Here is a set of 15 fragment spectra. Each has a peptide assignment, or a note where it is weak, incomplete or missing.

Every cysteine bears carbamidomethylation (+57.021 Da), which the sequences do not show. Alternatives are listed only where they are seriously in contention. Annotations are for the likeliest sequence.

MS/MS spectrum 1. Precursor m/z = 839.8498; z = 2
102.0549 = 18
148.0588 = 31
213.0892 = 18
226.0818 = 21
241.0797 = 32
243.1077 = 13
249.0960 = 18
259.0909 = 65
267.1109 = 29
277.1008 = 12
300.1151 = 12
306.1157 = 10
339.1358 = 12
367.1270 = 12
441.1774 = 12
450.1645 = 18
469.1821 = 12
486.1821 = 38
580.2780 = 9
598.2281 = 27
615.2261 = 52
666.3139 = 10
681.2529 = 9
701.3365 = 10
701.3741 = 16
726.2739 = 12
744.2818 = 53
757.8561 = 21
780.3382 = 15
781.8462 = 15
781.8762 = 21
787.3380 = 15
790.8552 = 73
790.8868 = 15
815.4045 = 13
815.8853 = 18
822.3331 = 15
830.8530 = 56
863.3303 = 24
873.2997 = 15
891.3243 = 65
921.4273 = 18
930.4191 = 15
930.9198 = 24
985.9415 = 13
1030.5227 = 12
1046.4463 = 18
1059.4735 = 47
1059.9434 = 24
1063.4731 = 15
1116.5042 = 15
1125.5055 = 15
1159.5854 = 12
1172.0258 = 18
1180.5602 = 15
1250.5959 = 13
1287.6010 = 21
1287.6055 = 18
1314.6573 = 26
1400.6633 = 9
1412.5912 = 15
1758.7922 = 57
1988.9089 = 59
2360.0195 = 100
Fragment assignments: 1063.4731 y9+, 1412.5912 y12+, 267.1109 b2+, 666.3139 y6-H2O+, 1046.4463 y9-NH3+, 249.0960 b2-H2O+, 306.1157 b3-H2O+, 469.1821 b4-H2O+, 598.2281 b5-H2O+, 102.0549 a1+, 790.8552 precursor-H3PO4++, 830.8530 precursor-H2O++
Top hit: EHGYET(+79.97)VVM(+15.99)GASFR
Match confidence: tentative
Competing matches: EHGYETVVM(+15.99)GAS(+79.97)FR [speculative]
Same sequence; the site is what is uncertain.

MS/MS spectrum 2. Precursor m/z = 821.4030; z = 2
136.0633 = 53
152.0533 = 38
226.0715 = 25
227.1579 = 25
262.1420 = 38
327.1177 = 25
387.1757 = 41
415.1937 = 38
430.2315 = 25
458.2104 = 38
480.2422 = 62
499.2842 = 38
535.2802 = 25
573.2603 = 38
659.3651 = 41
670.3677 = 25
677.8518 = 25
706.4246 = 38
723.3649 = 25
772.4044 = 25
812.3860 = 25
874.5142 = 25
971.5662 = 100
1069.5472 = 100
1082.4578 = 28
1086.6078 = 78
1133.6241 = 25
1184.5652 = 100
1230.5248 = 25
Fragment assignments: 262.1420 y2+, 480.2422 y4+, 706.4246 y6+, 1069.5472 y9+, 535.2802 y9++, 1184.5652 y10+, 677.8518 y12++, 573.2603 b6+, 874.5142 y8-H3PO4+, 971.5662 y9-H3PO4+, 1086.6078 y10-H3PO4+, 772.4044 precursor-H3PO4++, 812.3860 precursor-H2O++
Top hit: DATGIDPVS(+79.97)LIAFDK
Match confidence: good
Explained intensity: 57%

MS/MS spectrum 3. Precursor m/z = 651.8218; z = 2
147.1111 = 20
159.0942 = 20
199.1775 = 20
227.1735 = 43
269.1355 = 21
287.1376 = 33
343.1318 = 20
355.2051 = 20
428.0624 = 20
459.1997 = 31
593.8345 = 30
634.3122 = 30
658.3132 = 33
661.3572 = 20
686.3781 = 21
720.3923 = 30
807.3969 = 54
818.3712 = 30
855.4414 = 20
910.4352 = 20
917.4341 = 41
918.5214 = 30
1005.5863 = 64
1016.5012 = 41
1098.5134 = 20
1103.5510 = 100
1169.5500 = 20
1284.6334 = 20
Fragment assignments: 147.1111 y1+, 818.3712 y6+, 917.4341 y7+, 1016.5012 y8+, 1103.5510 y9+, 287.1376 b3+, 720.3923 y6-H3PO4+, 918.5214 y8-H3PO4+
Top hit: AQSVVDYLIS(+79.97)K
Match confidence: fair
Competing matches: AQSVVDY(+79.97)LISK [speculative]
Same sequence; the site is what is uncertain.

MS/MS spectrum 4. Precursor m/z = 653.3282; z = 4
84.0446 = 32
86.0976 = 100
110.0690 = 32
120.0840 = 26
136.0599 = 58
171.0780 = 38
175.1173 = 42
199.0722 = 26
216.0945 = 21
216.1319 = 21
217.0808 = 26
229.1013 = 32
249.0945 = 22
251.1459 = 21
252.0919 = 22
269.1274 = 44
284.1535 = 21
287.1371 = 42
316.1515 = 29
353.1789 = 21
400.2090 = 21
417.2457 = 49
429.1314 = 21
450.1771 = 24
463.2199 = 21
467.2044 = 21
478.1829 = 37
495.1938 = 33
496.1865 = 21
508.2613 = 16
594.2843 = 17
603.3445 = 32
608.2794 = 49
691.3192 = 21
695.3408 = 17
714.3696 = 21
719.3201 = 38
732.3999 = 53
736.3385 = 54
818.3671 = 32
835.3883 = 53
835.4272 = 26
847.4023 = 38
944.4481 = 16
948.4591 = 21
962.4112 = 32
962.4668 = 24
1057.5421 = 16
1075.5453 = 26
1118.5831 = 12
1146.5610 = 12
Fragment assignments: 175.1173 y1+, 417.2457 y3+, 603.3445 y5+, 1146.5610 y10+, 495.1938 b4+, 608.2794 b5+, 736.3385 b6+, 287.1371 y2-NH3+, 714.3696 y6-H2O+, 1118.5831 y20-NH3++, 719.3201 b6-NH3+, 818.3671 b7-NH3+, 199.0722 internal ES-H2O, 217.0808 internal ES, 316.1515 internal ESV, 84.0446 immonium E-H2O, 86.0976 immonium L/I, 110.0690 immonium H
Top hit: NNEHIQVITSLTNALDDESVIER
Match confidence: good
Explained intensity: 43%

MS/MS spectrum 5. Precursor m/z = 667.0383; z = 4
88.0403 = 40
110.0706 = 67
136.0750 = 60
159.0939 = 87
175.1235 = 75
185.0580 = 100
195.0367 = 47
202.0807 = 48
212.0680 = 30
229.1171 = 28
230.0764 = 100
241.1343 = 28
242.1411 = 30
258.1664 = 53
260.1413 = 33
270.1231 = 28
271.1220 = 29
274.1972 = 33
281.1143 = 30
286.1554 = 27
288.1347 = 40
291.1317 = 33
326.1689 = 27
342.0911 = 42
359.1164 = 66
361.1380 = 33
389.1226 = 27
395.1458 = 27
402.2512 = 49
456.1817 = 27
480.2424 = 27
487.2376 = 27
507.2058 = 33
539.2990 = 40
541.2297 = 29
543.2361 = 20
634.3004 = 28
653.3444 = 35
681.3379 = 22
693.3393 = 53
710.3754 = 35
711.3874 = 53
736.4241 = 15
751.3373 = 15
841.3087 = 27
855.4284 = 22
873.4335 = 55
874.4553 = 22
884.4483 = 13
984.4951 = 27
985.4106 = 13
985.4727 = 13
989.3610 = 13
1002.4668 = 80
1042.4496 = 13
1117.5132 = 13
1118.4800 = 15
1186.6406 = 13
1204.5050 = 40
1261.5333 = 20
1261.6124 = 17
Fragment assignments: 402.2512 y3+, 539.2990 y4+, 653.3444 y5+, 710.3754 y6+, 873.4335 y7+, 1002.4668 y8+, 1117.5132 y9+, 1261.5333 y11+, 230.0764 b2+, 359.1164 b3+, 693.3393 y6-NH3+, 212.0680 b2-H2O+, 342.0911 b3-NH3+, 541.2297 b5-H2O+, 88.0403 a1+, 202.0807 a2+, 229.1171 internal EV, 270.1231 internal TW-H2O, 286.1554 internal WV, 288.1347 internal TW, 110.0706 immonium H, 136.0750 immonium Y, 159.0939 immonium W
Top hit: DNEVTWVETDNTGSDEYGNHQVR
Match confidence: good
Explained intensity: 49%

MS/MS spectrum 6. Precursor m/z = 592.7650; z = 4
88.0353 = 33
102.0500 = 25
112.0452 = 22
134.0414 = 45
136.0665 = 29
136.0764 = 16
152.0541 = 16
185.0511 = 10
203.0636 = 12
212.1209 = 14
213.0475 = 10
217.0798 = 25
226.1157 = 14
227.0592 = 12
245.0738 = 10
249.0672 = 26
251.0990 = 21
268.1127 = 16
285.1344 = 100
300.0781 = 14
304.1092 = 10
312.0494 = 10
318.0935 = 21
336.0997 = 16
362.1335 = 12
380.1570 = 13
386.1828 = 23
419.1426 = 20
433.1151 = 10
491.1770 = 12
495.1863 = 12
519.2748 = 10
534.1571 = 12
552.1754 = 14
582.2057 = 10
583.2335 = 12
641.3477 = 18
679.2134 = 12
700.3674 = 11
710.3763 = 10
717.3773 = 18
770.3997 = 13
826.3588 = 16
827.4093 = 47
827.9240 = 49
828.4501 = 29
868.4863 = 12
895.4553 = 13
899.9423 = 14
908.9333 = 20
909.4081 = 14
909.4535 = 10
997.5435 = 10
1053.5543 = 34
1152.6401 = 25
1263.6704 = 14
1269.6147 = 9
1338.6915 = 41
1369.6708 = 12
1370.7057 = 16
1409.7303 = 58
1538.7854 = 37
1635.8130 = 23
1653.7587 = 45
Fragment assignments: 249.0672 y2+, 336.0997 y3+, 552.1754 y5+, 285.1344 b2+, 386.1828 b3+, 828.4501 b8+, 1053.5543 b10+, 1152.6401 b11+, 641.3477 b12++, 1338.6915 b13+, 1409.7303 b14+, 1538.7854 b15+, 1653.7587 b16+, 827.4093 b16++, 908.9333 b17++, 318.0935 y3-H2O+, 433.1151 y4-H2O+, 1263.6704 b12-H2O+, 1635.8130 b16-H2O+, 899.9423 b17-H2O++, 419.1426 internal TDSD, 136.0764 immonium Y
Top hit: FHTLSGGKPQVEGAEDYTDSDD
Match confidence: firm
Explained intensity: 50%

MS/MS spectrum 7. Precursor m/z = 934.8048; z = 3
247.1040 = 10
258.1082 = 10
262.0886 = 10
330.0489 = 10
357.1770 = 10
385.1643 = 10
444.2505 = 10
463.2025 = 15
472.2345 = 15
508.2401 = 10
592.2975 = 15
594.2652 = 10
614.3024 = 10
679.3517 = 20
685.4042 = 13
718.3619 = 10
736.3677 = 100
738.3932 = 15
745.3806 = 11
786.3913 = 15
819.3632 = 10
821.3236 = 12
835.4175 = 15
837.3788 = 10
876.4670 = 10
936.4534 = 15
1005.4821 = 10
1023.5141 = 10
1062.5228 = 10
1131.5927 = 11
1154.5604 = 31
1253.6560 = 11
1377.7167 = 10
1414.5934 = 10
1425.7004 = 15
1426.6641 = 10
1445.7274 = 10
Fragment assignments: 592.2975 y5+, 679.3517 y6+, 736.3677 y7+, 835.4175 y8+, 1023.5141 y10+, 1154.5604 y11+, 837.3788 b8+, 936.4534 b9+, 1377.7167 b13+, 718.3619 y7-H2O+, 1005.4821 y10-H2O+, 819.3632 b8-H2O+
Top hit: GYLMSGDLVIVTQGDVMSTVGSTNTTR
Match confidence: good
Explained intensity: 47%

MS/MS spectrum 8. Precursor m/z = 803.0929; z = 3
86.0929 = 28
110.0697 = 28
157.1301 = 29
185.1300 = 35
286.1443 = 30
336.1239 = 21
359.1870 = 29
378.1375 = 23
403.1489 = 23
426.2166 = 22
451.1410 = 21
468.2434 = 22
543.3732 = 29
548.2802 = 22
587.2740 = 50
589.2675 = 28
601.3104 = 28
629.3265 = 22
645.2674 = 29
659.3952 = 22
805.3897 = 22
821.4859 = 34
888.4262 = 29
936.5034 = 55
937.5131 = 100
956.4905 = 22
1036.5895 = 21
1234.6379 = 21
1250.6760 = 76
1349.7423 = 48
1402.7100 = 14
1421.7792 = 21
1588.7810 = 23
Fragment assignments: 821.4859 y7+, 936.5034 y8+, 1250.6760 y11+, 1349.7423 y12+, 185.1300 b2+, 629.3265 b6+, 286.1443 internal DGI, 336.1239 internal YDG
Top hit: AITDDIASLSAVSQVDYDGIILK
Match confidence: good
Explained intensity: 31%

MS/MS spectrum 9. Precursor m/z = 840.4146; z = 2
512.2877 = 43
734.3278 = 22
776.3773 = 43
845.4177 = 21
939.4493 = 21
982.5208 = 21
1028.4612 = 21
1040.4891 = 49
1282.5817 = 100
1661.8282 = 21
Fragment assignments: 776.3773 y7+, 939.4493 y8+, 1040.4891 y9+, 1282.5817 y11+, 734.3278 y13++, 512.2877 b5+
Top hit: LVGQNQTYTVQEGDK
Match confidence: good
Explained intensity: 76%

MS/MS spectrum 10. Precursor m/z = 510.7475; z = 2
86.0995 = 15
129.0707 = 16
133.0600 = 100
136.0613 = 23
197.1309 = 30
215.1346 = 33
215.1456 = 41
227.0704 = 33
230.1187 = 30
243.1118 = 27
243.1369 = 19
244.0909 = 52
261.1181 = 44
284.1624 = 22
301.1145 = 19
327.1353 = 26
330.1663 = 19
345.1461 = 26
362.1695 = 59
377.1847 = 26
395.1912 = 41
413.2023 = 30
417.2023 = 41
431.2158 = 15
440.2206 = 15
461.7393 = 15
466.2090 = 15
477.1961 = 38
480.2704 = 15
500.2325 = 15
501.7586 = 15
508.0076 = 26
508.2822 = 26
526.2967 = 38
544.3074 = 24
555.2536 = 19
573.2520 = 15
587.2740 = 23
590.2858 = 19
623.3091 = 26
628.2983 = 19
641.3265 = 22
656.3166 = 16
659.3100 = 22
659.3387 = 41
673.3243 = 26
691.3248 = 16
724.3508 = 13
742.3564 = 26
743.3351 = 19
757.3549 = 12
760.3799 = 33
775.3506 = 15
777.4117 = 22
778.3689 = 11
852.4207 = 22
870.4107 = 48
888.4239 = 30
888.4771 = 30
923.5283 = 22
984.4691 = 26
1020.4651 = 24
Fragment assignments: 133.0600 y1+, 261.1181 y2+, 362.1695 y3+, 477.1961 y4+, 590.2858 y5+, 691.3248 y6+, 778.3689 y7+, 243.1369 b2+, 330.1663 b3+, 431.2158 b4+, 544.3074 b5+, 760.3799 b7+, 888.4239 b8+, 243.1118 y2-H2O+, 244.0909 y2-NH3+, 345.1461 y3-NH3+, 573.2520 y5-NH3+, 673.3243 y6-H2O+, 413.2023 b4-H2O+, 526.2967 b5-H2O+, 641.3265 b6-H2O+, 742.3564 b7-H2O+, 870.4107 b8-H2O+, 417.2023 internal STLD
Top hit: ELSTLDTQN
Match confidence: firm
Explained intensity: 47%

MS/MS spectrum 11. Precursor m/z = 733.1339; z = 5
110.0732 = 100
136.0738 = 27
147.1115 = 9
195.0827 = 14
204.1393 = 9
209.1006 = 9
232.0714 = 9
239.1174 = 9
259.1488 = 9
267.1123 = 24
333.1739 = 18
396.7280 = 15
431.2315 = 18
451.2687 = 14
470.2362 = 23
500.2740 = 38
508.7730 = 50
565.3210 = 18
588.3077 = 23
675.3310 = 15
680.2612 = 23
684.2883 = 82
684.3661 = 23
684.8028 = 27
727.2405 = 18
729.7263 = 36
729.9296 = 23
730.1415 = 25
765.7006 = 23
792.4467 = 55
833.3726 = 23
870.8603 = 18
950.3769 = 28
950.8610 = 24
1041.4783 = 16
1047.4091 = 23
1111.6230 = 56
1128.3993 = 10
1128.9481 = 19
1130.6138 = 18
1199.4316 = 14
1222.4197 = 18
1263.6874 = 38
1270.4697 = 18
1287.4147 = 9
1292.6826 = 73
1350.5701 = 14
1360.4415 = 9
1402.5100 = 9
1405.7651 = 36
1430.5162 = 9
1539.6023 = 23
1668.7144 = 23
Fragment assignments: 147.1115 y1+, 333.1739 y3+, 470.2362 y4+, 684.2883 y11++, 1539.6023 y13+, 950.3769 y16++, 1047.4091 y18++, 1128.9481 y19++, 792.4467 b7+, 396.7280 b7++, 508.7730 b9++, 565.3210 b10++, 1292.6826 b11+, 1405.7651 b12+, 588.3077 b15+++, 765.7006 b20+++, 1350.5701 y11-NH3+, 1668.7144 y28-H2O++, 1111.6230 b10-H2O+, 729.7263 precursor-NH3^5, 110.0732 immonium H, 136.0738 immonium Y, 729.9296 precursor-NH3^5 M+1
Top hit: HGIRLTNHSLYLYGHCAEGDCREDEHAHEGK
Match confidence: good
Explained intensity: 61%

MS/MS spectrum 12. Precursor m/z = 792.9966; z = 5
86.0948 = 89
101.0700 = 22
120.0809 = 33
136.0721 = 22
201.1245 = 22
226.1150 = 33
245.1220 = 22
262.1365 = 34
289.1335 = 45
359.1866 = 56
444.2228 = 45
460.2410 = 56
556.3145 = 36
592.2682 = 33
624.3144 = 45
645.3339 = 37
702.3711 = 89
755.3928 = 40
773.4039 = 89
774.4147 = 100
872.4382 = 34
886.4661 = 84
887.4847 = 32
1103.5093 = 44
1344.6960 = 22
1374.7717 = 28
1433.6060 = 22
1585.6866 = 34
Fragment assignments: 262.1365 y2+, 359.1866 y3+, 460.2410 y4+, 702.3711 y6+, 773.4039 y7+, 755.3928 y7-H2O+, 86.0948 immonium L/I, 101.0700 immonium Q, 120.0809 immonium F
Top hit: FPQVAATGDGPDIIFWAHDRFGGYAQSGLLAEITPDK
Match confidence: tentative

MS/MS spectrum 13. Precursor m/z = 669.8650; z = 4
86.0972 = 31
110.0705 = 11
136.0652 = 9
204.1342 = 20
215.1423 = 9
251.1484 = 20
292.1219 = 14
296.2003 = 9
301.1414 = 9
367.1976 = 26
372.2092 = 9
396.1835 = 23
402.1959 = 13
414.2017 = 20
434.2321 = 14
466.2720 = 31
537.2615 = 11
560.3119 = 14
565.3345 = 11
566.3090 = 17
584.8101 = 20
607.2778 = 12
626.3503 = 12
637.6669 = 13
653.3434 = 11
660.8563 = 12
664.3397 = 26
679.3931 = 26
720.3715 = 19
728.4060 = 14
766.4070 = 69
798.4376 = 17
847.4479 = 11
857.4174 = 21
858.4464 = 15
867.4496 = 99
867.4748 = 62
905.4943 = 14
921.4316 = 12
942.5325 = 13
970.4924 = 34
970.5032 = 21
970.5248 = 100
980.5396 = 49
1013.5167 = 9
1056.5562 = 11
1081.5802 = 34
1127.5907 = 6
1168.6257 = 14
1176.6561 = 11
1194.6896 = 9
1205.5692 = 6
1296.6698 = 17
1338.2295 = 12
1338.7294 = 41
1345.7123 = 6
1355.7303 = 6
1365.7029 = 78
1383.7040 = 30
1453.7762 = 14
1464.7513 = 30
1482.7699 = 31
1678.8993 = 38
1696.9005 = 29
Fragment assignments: 204.1342 y2+, 367.1976 y3+, 466.2720 y4+, 565.3345 y5+, 766.4070 y7+, 867.4496 y8+, 434.2321 y8++, 980.5396 y9+, 1081.5802 y10+, 1194.6896 y11+, 251.1484 b2+, 857.4174 b7+, 970.5032 b8+, 1168.6257 b10+, 584.8101 b10++, 1296.6698 b11+, 1383.7040 b12+, 1482.7699 b13+, 798.4376 b14++, 1696.9005 b15+, 566.3090 b15+++, 905.4943 b16++, 1056.5562 b19++, 1176.6561 y11-H2O+, 653.3434 b5-H2O+, 1365.7029 b12-H2O+, 1464.7513 b13-H2O+, 1678.8993 b15-H2O+, 1338.7294 precursor++, 402.1959 internal TSNV, 414.2017 internal PTQS, 626.3503 internal PTQSVL, 86.0972 immonium L/I, 110.0705 immonium H
Top hit: LHTYRDAIPTQSVLTITSNVVYGK
Match confidence: firm
Explained intensity: 63%

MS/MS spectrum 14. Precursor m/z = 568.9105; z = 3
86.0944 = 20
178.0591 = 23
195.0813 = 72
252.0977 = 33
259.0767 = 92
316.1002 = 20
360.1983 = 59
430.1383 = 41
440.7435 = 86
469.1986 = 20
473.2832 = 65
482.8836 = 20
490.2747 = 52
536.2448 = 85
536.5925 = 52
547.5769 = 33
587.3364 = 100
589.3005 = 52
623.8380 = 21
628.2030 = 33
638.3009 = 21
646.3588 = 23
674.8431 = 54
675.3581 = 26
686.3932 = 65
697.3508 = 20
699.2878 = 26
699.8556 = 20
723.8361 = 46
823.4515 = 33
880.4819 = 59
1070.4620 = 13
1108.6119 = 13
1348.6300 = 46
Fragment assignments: 360.1983 y4+, 473.2832 y5+, 587.3364 y6+, 686.3932 y7+, 823.4515 y8+, 880.4819 y9+, 440.7435 y9++, 490.2747 y10++, 1108.6119 y11+, 638.3009 y12++, 723.8361 y14++, 259.0767 b2+, 316.1002 b3+, 430.1383 b4+, 589.3005 y12-H3PO4++, 674.8431 y14-H3PO4++, 252.0977 b3-CH4SO+, 628.2030 b6-H3PO4+, 536.2448 precursor-H3PO4+++, 547.5769 precursor-CH4SO+++, 86.0944 immonium L/I
Top hit: (-17.03)-QM(+15.99)GNS(+79.97)EVGHVNLGAGR
Match confidence: firm
Explained intensity: 74%

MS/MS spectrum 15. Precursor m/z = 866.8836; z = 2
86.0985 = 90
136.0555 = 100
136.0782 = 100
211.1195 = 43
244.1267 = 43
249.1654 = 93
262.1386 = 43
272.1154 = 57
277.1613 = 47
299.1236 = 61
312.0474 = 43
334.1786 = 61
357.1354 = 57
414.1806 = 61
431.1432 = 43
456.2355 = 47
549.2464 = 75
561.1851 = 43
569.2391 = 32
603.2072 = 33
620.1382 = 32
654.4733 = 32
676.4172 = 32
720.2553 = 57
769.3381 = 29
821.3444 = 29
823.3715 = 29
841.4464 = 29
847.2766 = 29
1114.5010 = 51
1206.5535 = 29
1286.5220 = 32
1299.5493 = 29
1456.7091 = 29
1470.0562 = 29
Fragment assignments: 262.1386 y2+, 549.2464 y5+, 1286.5220 y11+, 334.1786 b3+, 244.1267 y2-H2O+, 86.0985 immonium L/I, 136.0782 immonium Y
Top hit: YLGIGDYESWSEADK
Match confidence: good
Explained intensity: 27%

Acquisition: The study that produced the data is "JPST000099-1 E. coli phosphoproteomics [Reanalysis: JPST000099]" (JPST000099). The specimen is from Escherichia coli. Cleaved with trypsin. Which instrument? TripleTOF 5600.